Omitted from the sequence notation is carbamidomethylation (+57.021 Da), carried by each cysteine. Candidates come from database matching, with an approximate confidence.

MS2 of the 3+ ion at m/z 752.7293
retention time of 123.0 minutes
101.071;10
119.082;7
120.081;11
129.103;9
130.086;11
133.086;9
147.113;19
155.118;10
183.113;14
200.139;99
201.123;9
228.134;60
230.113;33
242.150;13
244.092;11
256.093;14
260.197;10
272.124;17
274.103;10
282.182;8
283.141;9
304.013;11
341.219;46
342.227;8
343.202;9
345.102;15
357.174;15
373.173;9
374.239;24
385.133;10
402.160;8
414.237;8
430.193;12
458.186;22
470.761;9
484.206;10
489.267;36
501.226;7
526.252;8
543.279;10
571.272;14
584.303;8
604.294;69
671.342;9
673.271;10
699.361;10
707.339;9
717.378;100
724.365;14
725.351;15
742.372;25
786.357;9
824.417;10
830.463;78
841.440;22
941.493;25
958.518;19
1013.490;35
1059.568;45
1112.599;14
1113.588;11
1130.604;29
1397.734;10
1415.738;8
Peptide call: NLLQDSAVGDIATQLIDDNIK [almost certain, 99%]
Mods: none
Elemental formula: C96H162N26O36
Calculated mass: 2255.1645 Da
Mass error: +0.7 ppm
Cleavages seen: 17 of 20
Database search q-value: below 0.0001
Order not fixed by the main ion series: N1-L2, Q4-D5, G9-D10
Fragment matches:
- 147.113: y1 +K
- 260.197: y2 +I
- 374.239: y3 +N
- 489.267: y4 +D
- 604.294: y5 +D
- 717.378: y6 +I
- 830.463: y7 +L
- 958.518: y8 +Q
- 1059.568: y9 +T
- 1130.604: y10 +A
- 1415.738: y13 +GDI
- 228.134: b2 +NL
- 341.219: b3 +L
- 584.303: b5 +QD
- 671.342: b6 +S
- 742.372: b7 +A
- 841.440: b8 +V
- 1013.490: b10 +GD
- 129.103: y1-H2O
- 130.086: y1-NH3
- 699.361: y6-H2O
- 941.493: y8-NH3
- 470.761: y8-H2O 2+
- 1112.599: y10-H2O
- 1113.588: y10-NH3
- 1397.734: y13-H2O
- 724.365: b7-H2O
- 725.351: b7-NH3
- 824.417: b8-NH3
- 200.139: a2
- 230.113: internal TQ
- 242.150: internal LQ
- 244.092: internal QD
- 256.093: internal DSA-H2O
- 272.124: internal VGD
- 274.103: internal DSA
- 345.102: internal DDN
- 373.173: internal DSAV
- 402.160: internal QDSA
- 414.237: internal IATQ
- 458.186: internal IDDN
- 101.071: imm. Q

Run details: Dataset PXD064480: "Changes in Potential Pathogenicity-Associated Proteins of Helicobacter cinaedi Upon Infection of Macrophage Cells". Source organism: Helicobacter cinaedi CCUG 18818 = ATCC BAA-847. Sample details: strain: ATCC BAA-847. For digestion, trypsin was used. The peptides were measured on Q Exactive HF.